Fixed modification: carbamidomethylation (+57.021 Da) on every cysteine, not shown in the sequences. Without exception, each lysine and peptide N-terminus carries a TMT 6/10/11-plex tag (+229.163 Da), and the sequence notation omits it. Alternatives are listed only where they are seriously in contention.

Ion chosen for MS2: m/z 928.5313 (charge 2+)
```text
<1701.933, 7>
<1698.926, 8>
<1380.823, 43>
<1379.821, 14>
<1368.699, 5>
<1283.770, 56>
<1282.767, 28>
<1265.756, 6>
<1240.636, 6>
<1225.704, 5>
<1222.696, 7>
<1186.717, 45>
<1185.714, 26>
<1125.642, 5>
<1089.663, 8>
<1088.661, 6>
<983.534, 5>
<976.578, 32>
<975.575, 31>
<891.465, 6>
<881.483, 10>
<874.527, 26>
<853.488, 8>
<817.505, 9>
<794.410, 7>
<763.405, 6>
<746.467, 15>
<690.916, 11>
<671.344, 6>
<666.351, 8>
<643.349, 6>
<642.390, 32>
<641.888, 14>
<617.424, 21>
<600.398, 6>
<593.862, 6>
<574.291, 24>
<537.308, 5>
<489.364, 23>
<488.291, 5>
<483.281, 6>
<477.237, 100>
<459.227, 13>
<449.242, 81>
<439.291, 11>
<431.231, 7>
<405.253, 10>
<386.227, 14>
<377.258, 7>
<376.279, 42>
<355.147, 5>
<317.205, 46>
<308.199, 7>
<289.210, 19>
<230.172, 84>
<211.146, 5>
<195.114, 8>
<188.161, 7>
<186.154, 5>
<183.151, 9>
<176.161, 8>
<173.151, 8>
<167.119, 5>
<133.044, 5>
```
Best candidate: SCPPPITGAEQLK, near certain, 99%
Modified residues: only the fixed ones
Precursor mass error: +10.8 ppm
Matched intensity: 69%
Protein: 2-hydroxyglutaryl-CoA dehydratase D-component (Dhaf_3912, B8FSD9)
Position in protein: 188-200
Ion assignments: 477.237 (b2) | 230.172 (intact tag) | 449.242 (a2) | 317.205 (b1) | 376.279 (y1) | 976.578 (y7+i) | 975.575 (y7) | 1282.767 (y10) | 1185.714 (y9) | 874.527 (y6) | 574.291 (b3) | 489.364 (y2) | 617.424 (y3) | 289.210 (a1) | 746.467 (y4) | 641.888 (y10(2+)) | 1379.821 (y11) | 459.227 (b2-H2O) | 881.483 (b6) | 405.253 (internal PPPI) | 817.505 (y5) | 183.151 (internal PI-CO) | 195.114 (internal PP) | 853.488 (a6) | 1089.663 (y8+i) | 308.199 (internal PPI) | 600.398 (y3-NH3) | 1088.661 (y8) | 671.344 (b4) | 643.349 (a4) | 133.044 (Imm-C(cam)) | 488.291 (y7(2+)) | 537.308 (internal PPITGA) | 355.147 (internal CPP) | 167.119 (internal PP-CO) | 211.146 (internal PI)

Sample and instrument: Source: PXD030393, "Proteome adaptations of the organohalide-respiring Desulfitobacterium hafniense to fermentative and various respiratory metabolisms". Source species: Desulfitobacterium hafniense DCB-2. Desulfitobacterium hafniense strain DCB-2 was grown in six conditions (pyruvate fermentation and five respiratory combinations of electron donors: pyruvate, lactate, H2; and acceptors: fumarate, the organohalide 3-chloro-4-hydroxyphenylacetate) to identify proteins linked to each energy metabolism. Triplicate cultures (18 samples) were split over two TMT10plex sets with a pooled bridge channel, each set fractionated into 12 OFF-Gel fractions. Experimental condition: strain: DCB-2; material: cells; extract: OFF-Gel peptide fraction; fraction: 06. The sample was digested using trypsin. The instrument was Orbitrap Fusion Lumos, and the fragmentation method was HCD.